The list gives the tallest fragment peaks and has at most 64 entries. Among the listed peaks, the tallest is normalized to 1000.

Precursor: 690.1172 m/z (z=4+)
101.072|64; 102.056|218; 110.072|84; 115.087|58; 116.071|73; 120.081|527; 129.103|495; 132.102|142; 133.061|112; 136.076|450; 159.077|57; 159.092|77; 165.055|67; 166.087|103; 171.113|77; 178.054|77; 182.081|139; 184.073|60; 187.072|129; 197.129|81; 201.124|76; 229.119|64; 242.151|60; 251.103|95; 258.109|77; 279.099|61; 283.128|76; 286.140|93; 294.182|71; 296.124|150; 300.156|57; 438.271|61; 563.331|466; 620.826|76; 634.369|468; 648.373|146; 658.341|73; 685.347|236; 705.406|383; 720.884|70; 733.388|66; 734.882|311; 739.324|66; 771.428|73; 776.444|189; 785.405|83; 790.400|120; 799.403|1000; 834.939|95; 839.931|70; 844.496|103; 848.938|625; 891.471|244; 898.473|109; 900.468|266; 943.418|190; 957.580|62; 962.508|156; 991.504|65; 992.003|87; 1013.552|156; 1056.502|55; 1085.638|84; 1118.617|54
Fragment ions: 132.102 (y1 +L), 563.331 (y5), 634.369 (y6 +A), 705.406 (y7 +A), 776.444 (y8 +A), 891.471 (y9 +D), 962.508 (y10 +A), 620.826 (b11^2), 685.347 (b12^2 +E), 734.882 (b13^2 +V), 799.403 (b14^2 +E), 848.938 (b15^2 +V), 898.473 (b16^2 +V), 991.504 (b18^2 +AD), 790.400 (b14-H2O^2), 839.931 (b15-H2O^2), 159.077 (internal AD-CO), 171.113 (internal VA), 187.072 (internal AD), 197.129 (internal PV), 201.124 (internal TV), 229.119 (internal EV), 258.109 (internal ADA), 286.140 (internal VAD), 102.056 (imm. E), 120.081 (imm. F), 159.092 (imm. W), 992.003 (b18^2 isotope)
Possible peptides:
1) KWTVNGRPVSDEVEVVADAAAGRFAL (fairly confident, 90%)
Mods: none
Chemical formula: C122H193N35O38
Monoisotopic mass: 2756.4246 Da
Mass error: +5.5 ppm
Matched intensity: 61%
Cleavages seen: 12 of 25
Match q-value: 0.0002
Residues whose order the peaks leave open: K1-D11, G22-A25

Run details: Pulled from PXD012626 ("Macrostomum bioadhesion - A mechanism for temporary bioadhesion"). The sample was prepared from Macrostomum lignano. Conditions of this sample: strain: DV1; material: tail tissue; extract: deglycosylated. Proteins were cut into peptides with Lys-N. The peptide ions were fragmented by HCD; the mass spectrometer was Q Exactive.